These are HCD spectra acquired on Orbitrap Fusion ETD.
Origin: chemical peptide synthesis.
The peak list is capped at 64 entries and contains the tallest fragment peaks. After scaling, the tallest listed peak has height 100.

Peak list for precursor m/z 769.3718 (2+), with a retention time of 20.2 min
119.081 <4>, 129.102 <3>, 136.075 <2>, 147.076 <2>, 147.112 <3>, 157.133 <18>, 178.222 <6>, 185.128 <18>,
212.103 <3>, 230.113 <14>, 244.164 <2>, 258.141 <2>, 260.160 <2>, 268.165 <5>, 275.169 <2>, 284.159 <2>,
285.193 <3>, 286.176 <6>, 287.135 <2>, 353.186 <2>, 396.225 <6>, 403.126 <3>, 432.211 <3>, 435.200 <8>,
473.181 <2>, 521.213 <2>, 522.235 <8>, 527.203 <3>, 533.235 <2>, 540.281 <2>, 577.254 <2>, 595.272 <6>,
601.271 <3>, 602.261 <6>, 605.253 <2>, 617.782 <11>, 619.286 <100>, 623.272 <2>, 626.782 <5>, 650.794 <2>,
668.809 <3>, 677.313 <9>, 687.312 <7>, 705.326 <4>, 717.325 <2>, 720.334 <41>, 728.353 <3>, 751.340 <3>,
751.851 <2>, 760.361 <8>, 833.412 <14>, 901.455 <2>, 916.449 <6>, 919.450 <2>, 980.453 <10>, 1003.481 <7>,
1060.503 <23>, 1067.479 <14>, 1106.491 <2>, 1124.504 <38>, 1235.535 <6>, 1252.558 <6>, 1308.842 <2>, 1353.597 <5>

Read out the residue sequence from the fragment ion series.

A precursor at m/z 769.3718 with charge 2+ means a neutral mass of 1536.729 Da.

Reading from the C-terminal end, the y series starts at water plus a proton (19.018):
y1 147.112: +128.094 = K
y2 275.169: +128.057 = Q
y3 435.200: +160.031 = C(+57.02)
y4 522.235: +87.035 = S
y5 619.286: +97.051 = P
y6 720.334: +101.048 = T
y7 833.412: +113.078 = L/I
y8 980.453: +147.041 = M(+15.99)
y9 1067.479: +87.026 = S
y10 1124.504: +57.025 = G
y11 1252.558: +128.054 = Q
y12 1353.597: +101.039 = T
From the last y ion to the intact peptide (MH+): 184.14 = possibly A + L/I

Here is the b series, read from the N-terminus and starting from a proton (1.007):
b2 185.128: +184.121 = possibly A + L/I
b3 286.176: +101.048 = T
b(n) 705.326: +419.150 = a stretch of undetermined residues
b(n) 919.450: +214.124 = possibly L/I + T

Result: [gap 184.121]TQGSM[Oxidation]LTPSC[Carbamidomethyl]QK, incomplete where a mass is shown. Each L may be isoleucine.

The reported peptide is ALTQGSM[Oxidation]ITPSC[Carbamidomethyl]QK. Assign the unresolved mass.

184.121 = AL (calculated 184.121)
Its calculated mass is 1536.728 Da, and the precursor gives 1536.729.

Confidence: 0.99
Ions assigned: [(147.112, "y1"), (275.169, "y2"), (435.200, "y3"), (522.235, "y4"), (619.286, "y5"), (720.334, "y6"), (833.412, "y7"), (980.453, "y8"), (1067.479, "y9"), (1124.504, "y10"), (1252.558, "y11"), (626.782, "y11²⁺"), (1353.597, "y12"), (677.313, "y12²⁺"), (185.128, "b2"), (286.176, "b3"), (705.326, "b7"), (919.450, "b9"), (129.102, "y1-H2O"), (258.141, "y2-NH3"), (601.271, "y5-H2O"), (602.261, "y5-NH3"), (916.449, "y8-CH4SO"), (1003.481, "y9-CH4SO"), (1060.503, "y10-CH4SO"), (1106.491, "y10-H2O"), (1235.535, "y11-NH3"), (617.782, "y11-H2O²⁺"), (668.809, "y12-NH3²⁺"), (268.165, "b3-H2O"), (396.225, "b4-H2O"), (540.281, "b6-H2O"), (687.312, "b7-H2O"), (901.455, "b9-H2O"), (157.133, "a2"), (760.361, "parent-H2O²⁺"), (212.103, "internal TQ-H2O"), (230.113, "internal TQ"), (287.135, "internal TQG"), (473.181, "internal PSC[Carbamidomethyl]Q")]